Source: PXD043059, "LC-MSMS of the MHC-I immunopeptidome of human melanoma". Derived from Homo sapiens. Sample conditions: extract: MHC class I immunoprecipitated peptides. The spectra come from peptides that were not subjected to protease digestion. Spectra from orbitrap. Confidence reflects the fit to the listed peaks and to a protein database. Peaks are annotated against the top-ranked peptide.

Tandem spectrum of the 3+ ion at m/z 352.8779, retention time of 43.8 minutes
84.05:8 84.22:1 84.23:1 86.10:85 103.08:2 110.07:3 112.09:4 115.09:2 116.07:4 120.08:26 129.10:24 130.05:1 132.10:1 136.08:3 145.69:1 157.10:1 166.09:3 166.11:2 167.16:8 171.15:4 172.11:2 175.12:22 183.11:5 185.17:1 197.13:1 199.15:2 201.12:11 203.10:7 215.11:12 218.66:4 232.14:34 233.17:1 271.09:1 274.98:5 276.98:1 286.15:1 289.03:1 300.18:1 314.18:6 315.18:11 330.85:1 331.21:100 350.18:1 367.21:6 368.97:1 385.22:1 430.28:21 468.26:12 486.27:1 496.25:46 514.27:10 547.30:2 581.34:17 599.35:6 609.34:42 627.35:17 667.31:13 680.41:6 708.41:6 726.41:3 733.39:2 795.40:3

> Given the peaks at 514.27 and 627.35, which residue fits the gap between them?
Subtraction gives 113.08, which matches the residue mass of leucine or isoleucine (L/I) (113.08).

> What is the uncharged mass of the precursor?
1055.612 Da, which is the difference m/z − 1.00728 multiplied by 3.

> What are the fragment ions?
84.05 is Imm-E-H2O, 86.10 is Imm-L/I, 112.09 is Imm-R-NH3, 129.10 is int. VG-CO, 157.10 is int. VG, 166.11 is y3++, 171.15 is int. VV-CO, 175.12 is y1, 199.15 is int. VV, 201.12 is a2, 215.11 is y2-NH3, 232.14 is y2, 286.15 is int. RE, 314.18 is y3-NH3, 331.21 is y3, 367.21 is b3-H2O, 385.22 is b3, 430.28 is y4, 486.27 is a4, 496.25 is b4-H2O, 514.27 is b4, 599.35 is a5, 609.34 is b5-H2O, 627.35 is b5, 708.41 is b6-H2O, 726.41 is b6

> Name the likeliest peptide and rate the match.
{"EVRELVVGR": "high, 99%"}